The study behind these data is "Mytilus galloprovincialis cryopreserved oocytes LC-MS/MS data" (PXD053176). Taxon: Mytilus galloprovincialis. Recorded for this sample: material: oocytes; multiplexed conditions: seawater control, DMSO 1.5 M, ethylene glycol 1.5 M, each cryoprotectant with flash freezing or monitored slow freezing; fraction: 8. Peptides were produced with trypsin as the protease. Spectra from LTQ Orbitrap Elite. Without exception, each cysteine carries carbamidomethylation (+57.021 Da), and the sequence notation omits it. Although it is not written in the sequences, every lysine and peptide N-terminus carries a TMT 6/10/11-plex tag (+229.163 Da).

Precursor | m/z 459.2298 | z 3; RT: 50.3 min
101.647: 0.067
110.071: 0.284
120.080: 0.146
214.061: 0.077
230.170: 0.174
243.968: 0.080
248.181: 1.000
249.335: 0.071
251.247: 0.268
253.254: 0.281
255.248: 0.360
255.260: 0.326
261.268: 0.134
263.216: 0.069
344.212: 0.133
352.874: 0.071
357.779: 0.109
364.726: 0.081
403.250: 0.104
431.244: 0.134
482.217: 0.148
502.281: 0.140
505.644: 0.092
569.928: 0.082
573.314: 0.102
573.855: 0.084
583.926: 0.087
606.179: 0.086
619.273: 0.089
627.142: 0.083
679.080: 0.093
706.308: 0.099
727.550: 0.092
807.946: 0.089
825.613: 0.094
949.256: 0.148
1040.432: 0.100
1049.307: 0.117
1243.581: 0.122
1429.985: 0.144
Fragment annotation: 482.217 [y3 +FCR] | 619.273 [y4 +H] | 706.308 [y5 +S] | 344.212 [b1 +N] | 502.281 [b3 +GT] | 573.314 [b4 +A] | 110.071 [H immonium] | 120.080 [F immonium] | 230.170 [cleaved tag]
Leading candidate: NGTAPSHFCR
Chance of being right: 0.90
Runners-up: -
Modifications: only the fixed ones
Chemical formula: C55[13C]4H91N18[15N]O17S
Calculated mass: 1374.6666 Da
Mass error: +0.7 ppm
Backbone bonds with an ion: 6 of 9
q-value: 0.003
Species: Mytilus galloprovincialis
Measured neutral mass: 1374.668 Da
Stretches of unproven order: G2-T3, F8-R10